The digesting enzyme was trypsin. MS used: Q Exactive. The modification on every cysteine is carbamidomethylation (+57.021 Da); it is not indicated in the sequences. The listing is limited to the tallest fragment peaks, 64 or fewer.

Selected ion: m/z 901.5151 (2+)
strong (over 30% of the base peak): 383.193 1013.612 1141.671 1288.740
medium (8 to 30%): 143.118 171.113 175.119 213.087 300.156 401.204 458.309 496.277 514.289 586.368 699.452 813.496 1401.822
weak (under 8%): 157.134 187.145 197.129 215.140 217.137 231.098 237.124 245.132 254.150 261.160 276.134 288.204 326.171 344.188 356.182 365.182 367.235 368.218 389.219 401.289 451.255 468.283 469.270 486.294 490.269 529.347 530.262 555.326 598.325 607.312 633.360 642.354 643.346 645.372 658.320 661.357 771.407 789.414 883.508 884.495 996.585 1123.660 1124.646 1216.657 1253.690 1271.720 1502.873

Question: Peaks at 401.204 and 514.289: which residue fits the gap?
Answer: The gap equals 113.085 and corresponds to leucine or isoleucine (L/I), which has a residue mass of 113.084.

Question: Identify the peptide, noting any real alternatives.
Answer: GLETIFQISNLGAGIIR
Confidence: very high

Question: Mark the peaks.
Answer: a2 143.118 | b2 171.113 | y1 175.119 | int TI-28 187.145 | int TI-18 197.129 | int ET-18 213.087 | int TI 215.140 | int ET 231.098 | int IF 261.160 | int FQ 276.134 | y2 288.204 | b3 300.156 | int LET-18 326.171 | int LET 344.188 | b4-18 383.193 | int IFQ 389.219 | b4 401.204 | y3 401.289 | y4 458.309 | a5 486.294 | int TIFQ 490.269 | b5-18 496.277 | b5 514.289 | y5 529.347 | y6 586.368 | a6 633.360 | b6-18 643.346 | b6 661.357 | y7 699.452 | b7-18 771.407 | b7 789.414 | y8 813.496 | y9-17 883.508 | b8-18 884.495 | y10-17 996.585 | y10 1013.612 | y11-18 1123.660 | y11-17 1124.646 | y11 1141.671 | b11 1216.657 | y12-17 1271.720 | y12 1288.740 | y13 1401.822 | y14 1502.873

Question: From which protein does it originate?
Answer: FAD-dependent oxidoreductase (GPY51_15600, A0A6L9JLU4), residues 95 to 111.

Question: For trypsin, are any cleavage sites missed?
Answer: No missed sites.

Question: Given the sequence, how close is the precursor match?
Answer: The expected m/z is 901.5122, making the error +3.3 ppm.